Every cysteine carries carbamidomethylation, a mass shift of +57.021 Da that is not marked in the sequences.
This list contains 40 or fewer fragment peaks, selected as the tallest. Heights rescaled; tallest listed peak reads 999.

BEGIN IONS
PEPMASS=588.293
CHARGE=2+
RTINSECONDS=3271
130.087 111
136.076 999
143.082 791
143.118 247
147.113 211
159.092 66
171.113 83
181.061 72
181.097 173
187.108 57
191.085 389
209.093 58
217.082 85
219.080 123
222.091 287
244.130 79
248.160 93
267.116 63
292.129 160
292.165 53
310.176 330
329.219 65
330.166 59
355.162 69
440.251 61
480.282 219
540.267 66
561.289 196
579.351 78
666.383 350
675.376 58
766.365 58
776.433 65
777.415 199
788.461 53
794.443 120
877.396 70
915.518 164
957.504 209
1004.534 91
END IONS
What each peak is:
* 130.09 = y1-NH3
* 136.08 = imm(Y)
* 143.12 = int. GI-CO
* 147.11 = y1
* 171.11 = int. GI
* 187.11 = int. SV
* 191.09 = a2
* 219.08 = b2
* 244.13 = int. SVG
* 292.13 = int. YQ
* 292.17 = y2-H2O
* 310.18 = y2
* 480.28 = y4
* 579.35 = y5
* 666.38 = y6
* 776.43 = y7-H2O
* 777.42 = y7-NH3
* 794.44 = y7
* 957.50 = y8
Call: SMYQSVGIYK - 99%
PTMs: none
Formula: C53H82N12O16S
Calculated mass: 1174.5692 Da
Intensity explained: 60%
Bond coverage: 7 of 9
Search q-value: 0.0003
Measured neutral mass: 1174.571 Da
Order taken from the database: S1-M2, G7-I8

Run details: The biological material was derived from Cajanus cajan. Protease: trypsin. Spectrometer: Q Exactive HF.